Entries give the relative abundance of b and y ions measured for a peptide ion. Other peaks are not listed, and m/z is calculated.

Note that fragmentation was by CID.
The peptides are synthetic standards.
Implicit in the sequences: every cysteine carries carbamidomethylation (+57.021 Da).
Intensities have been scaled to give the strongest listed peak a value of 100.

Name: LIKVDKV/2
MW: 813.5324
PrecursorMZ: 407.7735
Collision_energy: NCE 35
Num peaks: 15
118.086 3 y1
227.175 25 b2
227.673 3 b4^2
246.181 8 y2
294.689 27 y5^2
349.234 27 b6^2
351.231 10 y6^2
355.270 3 b3
361.208 8 y3
454.339 7 b4
460.277 23 y4
569.366 13 b5
588.372 100 y5
697.461 14 b6
701.456 6 y6